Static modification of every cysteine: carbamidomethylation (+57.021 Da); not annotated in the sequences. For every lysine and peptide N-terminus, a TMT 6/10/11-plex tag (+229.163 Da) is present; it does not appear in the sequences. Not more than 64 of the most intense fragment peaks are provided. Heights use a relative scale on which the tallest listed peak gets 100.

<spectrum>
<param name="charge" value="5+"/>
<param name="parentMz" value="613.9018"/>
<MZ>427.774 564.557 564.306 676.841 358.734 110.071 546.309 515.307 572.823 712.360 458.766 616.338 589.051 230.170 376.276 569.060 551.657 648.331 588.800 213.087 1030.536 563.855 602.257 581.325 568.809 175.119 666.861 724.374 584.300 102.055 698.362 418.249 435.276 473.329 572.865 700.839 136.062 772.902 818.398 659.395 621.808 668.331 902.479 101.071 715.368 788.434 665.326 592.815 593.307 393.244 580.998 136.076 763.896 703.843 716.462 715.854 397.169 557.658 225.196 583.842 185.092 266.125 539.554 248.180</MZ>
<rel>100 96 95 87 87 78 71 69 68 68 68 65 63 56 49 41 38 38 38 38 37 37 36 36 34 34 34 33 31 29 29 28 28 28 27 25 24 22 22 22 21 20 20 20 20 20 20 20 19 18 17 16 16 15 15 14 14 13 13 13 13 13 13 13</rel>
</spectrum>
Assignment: STQLENQHQGAPDTSDLMS[+79.9663]PSKR
Conf.: firm
PTMs: phosphorylation on S19
Chemical formula: C118[13C]8H208N35[15N]2O47PS
Calculated monoisotopic mass: 3064.4691 Da
Explained intensity: 56%
Cleavages seen: 15 of 22
Source protein: Integrator complex subunit 10 (Ints10, A0ABK0M081)
Position in protein: 266-288
Taxon: Rattus norvegicus
Identified fragments: 101.07 -> immonium Q | 102.06 -> immonium E | 110.07 -> immonium H | 175.12 -> y(1) | 185.09 -> PS internal | 213.09 -> PD internal | 230.17 -> tag ion | 266.13 -> QH internal | 358.73 -> y(4)++ | 393.24 -> y(5)-H3PO4++ | 418.25 -> b(2) | 458.77 -> y(6)-H3PO4++ | 515.31 -> y(7)-H3PO4++ | 546.31 -> b(3) | 572.82 -> y(8)-H3PO4++ | 584.30 -> b(8)++ | 616.34 -> y(9)-H3PO4++ | 621.81 -> y(8)++ | 648.33 -> b(9)++ | 659.40 -> b(4) | 665.33 -> y(9)++ | 666.86 -> y(10)-H3PO4++ | 668.33 -> b(10)-NH3++ | 676.84 -> b(10)++ | 703.84 -> b(11)-NH3++ | 712.36 -> b(11)++ | 715.85 -> y(10)++ | 716.46 -> y(4) | 724.37 -> y(11)-H3PO4++ | 772.90 -> y(12)-H3PO4++ | 788.43 -> b(5) | 818.40 -> b(13)++ | 902.48 -> b(6) | 1030.54 -> b(7)

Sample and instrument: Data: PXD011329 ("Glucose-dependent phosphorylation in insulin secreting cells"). Species sampled: Rattus norvegicus. Recorded for this sample: strain: INS-1E; material: cell lysate; medium: Krebs-Ringer bicarbonate HEPES buffer; extract: TiO2 phosphopeptide-enriched; multiplexed conditions: high glucose 16.7 mM and low glucose 2.5 mM at 5, 30 and 60 min. Protease used: trypsin. Spectra were acquired on LTQ Orbitrap Elite.